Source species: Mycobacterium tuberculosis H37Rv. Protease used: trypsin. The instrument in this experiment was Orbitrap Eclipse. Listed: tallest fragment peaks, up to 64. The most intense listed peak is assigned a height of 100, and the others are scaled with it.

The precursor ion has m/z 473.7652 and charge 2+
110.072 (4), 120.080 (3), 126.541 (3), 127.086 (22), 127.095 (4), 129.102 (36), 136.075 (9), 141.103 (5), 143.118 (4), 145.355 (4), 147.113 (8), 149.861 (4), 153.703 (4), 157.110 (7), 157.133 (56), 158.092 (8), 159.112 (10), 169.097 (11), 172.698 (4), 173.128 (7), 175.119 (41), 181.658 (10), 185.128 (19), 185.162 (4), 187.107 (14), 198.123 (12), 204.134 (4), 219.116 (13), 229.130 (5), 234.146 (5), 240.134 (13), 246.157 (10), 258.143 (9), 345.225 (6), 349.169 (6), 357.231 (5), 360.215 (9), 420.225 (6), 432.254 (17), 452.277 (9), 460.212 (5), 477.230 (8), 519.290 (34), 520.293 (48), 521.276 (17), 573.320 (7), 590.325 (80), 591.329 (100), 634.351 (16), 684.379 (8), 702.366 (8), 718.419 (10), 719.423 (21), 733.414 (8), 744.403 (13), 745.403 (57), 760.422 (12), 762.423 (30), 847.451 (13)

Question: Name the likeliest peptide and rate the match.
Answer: VSAVLQDSK
Assignment confidence: high, 99%

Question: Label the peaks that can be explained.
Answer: y1-H2O = 129.10, y1 = 147.11, a2 = 159.11, b2-H2O = 169.10, b2 = 187.11, y2 = 234.15, b3-H2O = 240.13, b3 = 258.14, y3 = 349.17, y4-NH3 = 460.21, y4 = 477.23, y5 = 590.33, y7 = 760.42, y8 = 847.45

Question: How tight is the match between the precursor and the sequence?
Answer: theoretical_mz=473.7638; error=+2.9 ppm.

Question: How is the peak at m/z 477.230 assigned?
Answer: m/z 477.230 is labelled y4, which refers to the last 4 residues (QDSK), charge 1+.

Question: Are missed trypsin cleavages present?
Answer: Missed sites: 0.

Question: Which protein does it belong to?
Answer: Long-chain-fatty-acid--AMP ligase FadD26 (fadD26, P9WQ43), residues 106 to 114.